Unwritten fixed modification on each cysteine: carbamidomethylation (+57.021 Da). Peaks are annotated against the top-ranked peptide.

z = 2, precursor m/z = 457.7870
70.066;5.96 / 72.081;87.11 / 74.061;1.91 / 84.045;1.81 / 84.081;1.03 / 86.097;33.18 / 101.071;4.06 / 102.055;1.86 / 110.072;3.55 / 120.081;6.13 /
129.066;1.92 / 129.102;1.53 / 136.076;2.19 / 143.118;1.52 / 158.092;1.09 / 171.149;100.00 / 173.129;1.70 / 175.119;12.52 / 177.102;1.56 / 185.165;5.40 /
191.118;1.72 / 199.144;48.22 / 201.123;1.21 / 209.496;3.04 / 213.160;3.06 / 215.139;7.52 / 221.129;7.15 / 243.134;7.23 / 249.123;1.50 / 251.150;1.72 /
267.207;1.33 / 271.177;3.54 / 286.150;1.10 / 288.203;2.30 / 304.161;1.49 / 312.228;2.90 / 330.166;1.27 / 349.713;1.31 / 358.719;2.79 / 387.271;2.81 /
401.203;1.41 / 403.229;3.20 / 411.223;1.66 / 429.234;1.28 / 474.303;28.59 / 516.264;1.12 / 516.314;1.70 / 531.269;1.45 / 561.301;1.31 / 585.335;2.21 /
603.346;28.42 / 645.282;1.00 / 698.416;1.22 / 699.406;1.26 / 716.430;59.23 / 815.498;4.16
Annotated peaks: 175.12 -> y1 +R; 288.20 -> y2 +L; 387.27 -> y3 +V; 474.30 -> y4 +S; 603.35 -> y5 +E; 716.43 -> y6 +L; 358.72 -> y6++; 815.50 -> y7 +V; 199.14 -> b2 +VV; 312.23 -> b3 +L; 158.09 -> y1-NH3; 271.18 -> y2-NH3; 585.34 -> y5-H2O; 698.42 -> y6-H2O; 699.41 -> y6-NH3; 349.71 -> y6-H2O++; 171.15 -> a2; 185.17 -> VL-CO internal; 213.16 -> VL internal; 215.14 -> LE-CO internal; 243.13 -> LE internal; 330.17 -> LES internal; 429.23 -> VLES internal; 72.08 -> immonium V; 84.05 -> immonium E-H2O; 86.10 -> immonium L/I; 102.06 -> immonium E
Leading candidate: VVLESVLR, confident, 99%
Molecular formula: C41H75N11O12
Share of listed intensity explained: 87%
Bonds covered: 7 of 7
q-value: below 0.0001
Precursor neutral mass: 913.559 Da
Residues the ladder does not order: none

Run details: Taxon: Cupriavidus necator H16. Digestion was done with trypsin. Acquisition details: instrument Q Exactive HF, fragmentation HCD.